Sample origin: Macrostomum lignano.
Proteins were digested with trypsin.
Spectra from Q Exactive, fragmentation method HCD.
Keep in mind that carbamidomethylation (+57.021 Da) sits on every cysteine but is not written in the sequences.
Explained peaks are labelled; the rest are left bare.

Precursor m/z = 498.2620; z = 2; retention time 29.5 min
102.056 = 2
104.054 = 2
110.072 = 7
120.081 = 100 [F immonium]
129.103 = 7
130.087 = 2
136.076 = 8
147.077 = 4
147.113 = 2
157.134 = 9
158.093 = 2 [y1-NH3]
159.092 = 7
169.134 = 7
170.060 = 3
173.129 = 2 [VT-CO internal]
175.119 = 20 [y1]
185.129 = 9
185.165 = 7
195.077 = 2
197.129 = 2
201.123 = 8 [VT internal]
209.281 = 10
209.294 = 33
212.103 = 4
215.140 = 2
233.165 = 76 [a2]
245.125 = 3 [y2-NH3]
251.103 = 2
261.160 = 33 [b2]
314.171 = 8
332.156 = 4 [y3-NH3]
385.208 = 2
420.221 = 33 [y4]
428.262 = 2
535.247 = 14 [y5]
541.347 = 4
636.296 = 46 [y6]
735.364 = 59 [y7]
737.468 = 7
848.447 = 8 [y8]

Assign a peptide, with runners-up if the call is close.
FLVTDASSR (confidence 99%)

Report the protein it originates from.
CUB domain-containing protein (BOX15_Mlig033186g1, A0A267GF93), residues 445 to 453 (shared; other genes: 2).